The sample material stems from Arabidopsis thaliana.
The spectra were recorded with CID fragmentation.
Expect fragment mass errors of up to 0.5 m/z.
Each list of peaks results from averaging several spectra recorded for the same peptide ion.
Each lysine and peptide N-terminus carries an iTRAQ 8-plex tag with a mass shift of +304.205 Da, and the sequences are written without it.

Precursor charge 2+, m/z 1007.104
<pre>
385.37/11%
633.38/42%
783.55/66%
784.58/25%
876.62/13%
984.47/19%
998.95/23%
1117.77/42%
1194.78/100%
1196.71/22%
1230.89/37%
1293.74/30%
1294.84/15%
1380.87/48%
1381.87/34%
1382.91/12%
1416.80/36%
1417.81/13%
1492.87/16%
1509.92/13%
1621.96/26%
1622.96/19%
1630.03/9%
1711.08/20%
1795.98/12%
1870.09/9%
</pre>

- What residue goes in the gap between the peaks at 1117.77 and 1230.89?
  They sit 113.12 apart, and that matches leucine or isoleucine (L/I) (residue mass 113.08).

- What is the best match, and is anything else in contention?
  SLQSVGQIIGEVLRPL [secure]

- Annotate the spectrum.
  - y3 +RPL, 385.37
- y7, 783.55
- y11, 1194.78
- y12 +V, 1293.74
- y13 +S, 1380.87
- y15 +LQ, 1621.96
- b3 +SLQ, 633.38
- b6 +SVG, 876.62
- b8 +QI, 1117.77
- b9 +I, 1230.89
- b11 +GE, 1416.80
- y7 13C, 784.58
- y12 13C, 1294.84
- y13 13C, 1381.87
- b11 13C, 1417.81
- y15 13C, 1622.96